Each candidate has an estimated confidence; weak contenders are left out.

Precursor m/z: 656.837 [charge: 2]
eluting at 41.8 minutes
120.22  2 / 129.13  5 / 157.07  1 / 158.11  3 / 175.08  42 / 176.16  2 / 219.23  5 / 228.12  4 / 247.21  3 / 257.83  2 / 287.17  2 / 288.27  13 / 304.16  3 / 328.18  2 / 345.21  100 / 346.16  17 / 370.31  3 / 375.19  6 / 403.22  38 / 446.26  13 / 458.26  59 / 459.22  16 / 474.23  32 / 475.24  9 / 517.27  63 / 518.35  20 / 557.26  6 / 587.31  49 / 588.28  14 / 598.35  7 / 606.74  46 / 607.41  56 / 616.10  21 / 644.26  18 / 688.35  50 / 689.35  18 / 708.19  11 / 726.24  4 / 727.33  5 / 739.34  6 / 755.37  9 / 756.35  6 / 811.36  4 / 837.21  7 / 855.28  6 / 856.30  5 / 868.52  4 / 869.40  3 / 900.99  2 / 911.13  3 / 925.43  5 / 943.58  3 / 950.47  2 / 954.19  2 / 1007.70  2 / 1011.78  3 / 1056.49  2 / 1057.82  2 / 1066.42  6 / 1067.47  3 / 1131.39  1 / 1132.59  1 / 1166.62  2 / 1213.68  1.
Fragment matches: [(175.08, "y1 +R"), (288.27, "y2 +I"), (345.21, "y3 +G"), (458.26, "y4 +L"), (587.31, "y5 +E"), (688.35, "y6 +T"), (1066.42, "y9 +RAC[+47.9847]"), (607.41, "y10 2+ +F"), (247.21, "b2 +VF"), (403.22, "b3 +R"), (474.23, "b4 +A"), (726.24, "b6 +C[+47.9847]T"), (855.28, "b7 +E"), (157.07, "y1-H2O"), (158.11, "y1-NH3"), (328.18, "y3-NH3"), (598.35, "y10-H2O 2+"), (708.19, "b6-H2O"), (950.47, "b8-H2O"), (219.23, "a2"), (375.19, "a3"), (446.26, "a4"), (459.22, "y4 13C"), (475.24, "b4 13C"), (588.28, "y5 13C"), (689.35, "y6 13C"), (1067.47, "y9 13C")]
Proposed peptide: VFRAC[+47.9847]TELGIR
Chance of being right: 90%
Mods: trioxidation on C5
Molecular formula: C55H93N17O18S
Calculated mass: 1311.6605 Da
Bond coverage: 10 of 10
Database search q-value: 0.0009
Order taken from the database: none

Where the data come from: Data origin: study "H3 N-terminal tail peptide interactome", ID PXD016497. Material from Xenopus laevis was analysed. Proteolysis was carried out with trypsin. Fragmentation was carried out by HCD, with Orbitrap Fusion as the instrument. Fragment tolerance: 0.5 m/z.